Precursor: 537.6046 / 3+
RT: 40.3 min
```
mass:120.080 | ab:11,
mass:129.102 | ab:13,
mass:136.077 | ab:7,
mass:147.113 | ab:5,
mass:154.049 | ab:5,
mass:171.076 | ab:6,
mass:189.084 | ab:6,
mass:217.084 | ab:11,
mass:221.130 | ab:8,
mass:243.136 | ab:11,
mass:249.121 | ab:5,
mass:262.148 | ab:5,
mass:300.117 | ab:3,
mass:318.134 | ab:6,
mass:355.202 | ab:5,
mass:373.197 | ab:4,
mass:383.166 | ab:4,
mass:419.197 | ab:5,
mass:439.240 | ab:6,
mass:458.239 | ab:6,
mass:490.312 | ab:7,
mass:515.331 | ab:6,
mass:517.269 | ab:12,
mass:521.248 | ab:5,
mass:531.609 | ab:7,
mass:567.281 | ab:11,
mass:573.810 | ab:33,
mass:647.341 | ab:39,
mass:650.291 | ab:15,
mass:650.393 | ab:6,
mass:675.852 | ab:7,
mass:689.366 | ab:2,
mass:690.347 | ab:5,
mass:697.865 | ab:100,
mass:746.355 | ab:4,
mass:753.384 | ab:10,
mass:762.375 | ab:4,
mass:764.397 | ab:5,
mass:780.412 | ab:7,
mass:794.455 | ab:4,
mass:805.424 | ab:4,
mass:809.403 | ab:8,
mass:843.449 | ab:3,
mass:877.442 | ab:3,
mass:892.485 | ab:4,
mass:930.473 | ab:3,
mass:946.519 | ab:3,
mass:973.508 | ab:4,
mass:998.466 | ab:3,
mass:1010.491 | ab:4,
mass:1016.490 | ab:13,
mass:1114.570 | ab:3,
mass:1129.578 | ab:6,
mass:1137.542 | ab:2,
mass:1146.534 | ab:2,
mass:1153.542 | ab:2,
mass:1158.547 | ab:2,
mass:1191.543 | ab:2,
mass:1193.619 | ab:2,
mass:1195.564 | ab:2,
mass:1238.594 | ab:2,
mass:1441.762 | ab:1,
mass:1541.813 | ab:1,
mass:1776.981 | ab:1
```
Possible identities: {"SETFINLREVC[Carbamidomethyl]SR": "almost certain, 99%"}
Mods: carbamidomethylation on C11 | Formula: C67H111N21O23S | Theoretical neutral mass: 1609.7882 Da | Intensity explained: 58% | Backbone bonds with an ion: 9 of 12 | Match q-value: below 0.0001 | Measured neutral mass: 1609.792 Da | Stretches of unproven order: N6-L7, V10-C11, S12-R13
Interpreted peaks:
imm(F)	120.080
a(2)	189.084
b(2)	217.084
y(2)	262.148
b(3)-H2O	300.117
b(3)	318.134
y(8)(2+)	517.269
y(4)	521.248
parent-H2O(3+)	531.609
y(9)(2+)	573.810
y(10)(2+)	647.341
y(5)	650.291
y(11)(2+)	697.865
y(12)-H2O(2+)	753.384
y(12)(2+)	762.375
b(7)	805.424
y(8)-NH3	1016.490
y(9)-NH3	1129.578

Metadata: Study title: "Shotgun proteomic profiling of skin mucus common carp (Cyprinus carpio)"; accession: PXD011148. The material is from Cyprinus carpio. Sample conditions: material: skin mucus; treatment: Ichthyophthirius multifiliis exposure by cohabitation; time: 9 days post-exposure; group: exposed 9 days. Digestion was done with trypsin. Instrument: TripleTOF 5600.